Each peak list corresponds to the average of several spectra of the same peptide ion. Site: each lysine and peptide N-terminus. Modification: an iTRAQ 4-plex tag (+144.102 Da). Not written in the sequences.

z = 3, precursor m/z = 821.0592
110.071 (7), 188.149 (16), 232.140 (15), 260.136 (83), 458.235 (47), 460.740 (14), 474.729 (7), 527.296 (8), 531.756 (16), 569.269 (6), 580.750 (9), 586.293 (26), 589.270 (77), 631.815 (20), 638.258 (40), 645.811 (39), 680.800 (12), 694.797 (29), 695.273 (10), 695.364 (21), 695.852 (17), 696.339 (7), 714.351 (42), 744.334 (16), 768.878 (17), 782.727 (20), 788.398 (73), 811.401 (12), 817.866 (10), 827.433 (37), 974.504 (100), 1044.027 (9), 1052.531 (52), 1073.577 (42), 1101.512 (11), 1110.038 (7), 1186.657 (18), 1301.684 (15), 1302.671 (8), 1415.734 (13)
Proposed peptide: DPGLS[+79.9663]QSHNDLVFLQQPEGR (medium, 80%); DPGLSQS[+79.9663]HNDLVFLQQPEGR (very low, 15%)
Species: Mus musculus
Assignments (first sequence):
- y8, 974.504
- b1, 260.136
- b10-H3PO4^2, 589.270
- p-H3PO4^3, 788.398
- y19-H3PO4^2, 1052.531
- y4, 458.235
- y9, 1073.577
- y6, 714.351
- b10^2, 638.258
- b11-H3PO4^2, 645.811
- y7, 827.433
- b11^2, 694.797
- y5, 586.293
- y10, 1186.657
- b13-H3PO4^2, 768.878
- b12^2, 744.334
- b9-H3PO4^2, 531.756
- y2, 232.140
- y11, 1301.684
- y12, 1415.734
- b7-H3PO4, 811.401
- y19^2, 1101.512
- b13^2, 817.866
- b9^2, 580.750
- y11 isotope, 1302.671
- b4, 527.296
- imm. H, 110.071
- y6-H2O, 696.339
- y5-NH3, 569.269

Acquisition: Source organism: Mus musculus. The fragmentation method was HCD.